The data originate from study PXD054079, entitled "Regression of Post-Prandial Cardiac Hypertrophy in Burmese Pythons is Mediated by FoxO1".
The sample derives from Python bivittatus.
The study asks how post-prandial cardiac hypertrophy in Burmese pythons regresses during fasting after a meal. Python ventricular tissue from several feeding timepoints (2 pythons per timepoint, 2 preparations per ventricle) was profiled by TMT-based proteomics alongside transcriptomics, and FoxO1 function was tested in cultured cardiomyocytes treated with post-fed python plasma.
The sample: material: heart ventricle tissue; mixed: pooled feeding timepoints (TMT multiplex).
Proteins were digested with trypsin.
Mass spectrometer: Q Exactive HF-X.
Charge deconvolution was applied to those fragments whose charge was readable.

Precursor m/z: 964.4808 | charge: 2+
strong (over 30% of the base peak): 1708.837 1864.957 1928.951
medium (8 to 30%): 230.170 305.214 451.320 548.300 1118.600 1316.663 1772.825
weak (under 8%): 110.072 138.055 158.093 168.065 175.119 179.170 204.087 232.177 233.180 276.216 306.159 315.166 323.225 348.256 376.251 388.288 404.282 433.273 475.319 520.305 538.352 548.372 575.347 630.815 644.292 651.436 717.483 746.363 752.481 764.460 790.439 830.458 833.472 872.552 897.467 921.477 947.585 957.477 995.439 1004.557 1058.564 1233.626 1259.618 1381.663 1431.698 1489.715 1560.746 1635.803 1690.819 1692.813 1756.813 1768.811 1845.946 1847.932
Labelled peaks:
| m/z | ion |
|---|---|
| 175.119 | y_1 |
| 306.159 | y_2 |
| 1004.557 | y_9 |
| 1118.600 | y_10 |
| 1233.626 | y_11 |
| 376.251 | b_1 |
| 433.273 | b_2 |
| 548.300 | b_3 |
| 995.439 | b_7 |
| 158.093 | y_1-NH3 |
| 1316.663 | y_12-CH4SO |
| 1431.698 | y_13-CH4SO |
| 746.363 | b_5-CH4SO |
| 1259.618 | b_10-CH4SO |
| 348.256 | a_1 |
| 520.305 | a_3 |
| 305.214 | cleaved tag |
Candidates, best first:
* (+304.21)-AGDM(+15.99)DNATNILSVMR - 0.90
Modifications: a TMTpro tag on the N-terminus and oxidation on M4; Chemical formula: C72[13C]7H135N21[15N]2O28S2; Calculated mass: 1926.9464 Da; Bonds covered: 9 of 14; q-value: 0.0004